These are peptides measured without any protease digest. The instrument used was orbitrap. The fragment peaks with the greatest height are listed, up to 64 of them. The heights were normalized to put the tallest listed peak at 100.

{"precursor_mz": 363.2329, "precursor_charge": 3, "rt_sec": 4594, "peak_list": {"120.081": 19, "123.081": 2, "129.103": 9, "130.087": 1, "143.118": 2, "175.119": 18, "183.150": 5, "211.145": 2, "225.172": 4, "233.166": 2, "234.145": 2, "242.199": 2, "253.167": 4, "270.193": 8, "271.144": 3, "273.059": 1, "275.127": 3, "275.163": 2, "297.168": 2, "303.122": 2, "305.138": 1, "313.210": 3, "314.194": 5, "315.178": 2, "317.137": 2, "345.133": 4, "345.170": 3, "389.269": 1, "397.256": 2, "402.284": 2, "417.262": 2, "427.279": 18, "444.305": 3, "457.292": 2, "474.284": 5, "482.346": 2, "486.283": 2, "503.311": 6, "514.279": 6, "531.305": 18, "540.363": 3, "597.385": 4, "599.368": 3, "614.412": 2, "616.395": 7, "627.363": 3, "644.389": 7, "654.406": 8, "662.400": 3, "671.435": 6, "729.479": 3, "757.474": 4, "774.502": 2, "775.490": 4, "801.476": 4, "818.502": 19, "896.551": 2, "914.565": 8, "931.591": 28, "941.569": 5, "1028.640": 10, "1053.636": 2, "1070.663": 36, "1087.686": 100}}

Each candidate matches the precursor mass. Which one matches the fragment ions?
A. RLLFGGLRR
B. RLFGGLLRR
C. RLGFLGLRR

Option B. Per candidate, the matched b and y ions number 8 for A, 13 for B and 10 for C.

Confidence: high, 99%
Peak assignments: 120.081: immonium F, 175.119: y1, 242.199: a2, 253.167: b2-NH3, 270.193: b2, 313.210: y2-H2O, 314.194: y2-NH3, 389.269: a3, 417.262: b3, 427.279: y3-NH3, 444.305: y3, 457.292: b8(2+), 474.284: b4, 503.311: a5, 514.279: b5-NH3, 531.305: b5, 540.363: y4-NH3, 597.385: y5-NH3, 614.412: y5, 616.395: a6, 627.363: b6-NH3, 644.389: b6, 654.406: y6-NH3, 671.435: y6, 729.479: a7, 757.474: b7, 801.476: y7-NH3, 818.502: y7, 896.551: b8-NH3, 914.565: y8-NH3, 931.591: y8, 1087.686: precursor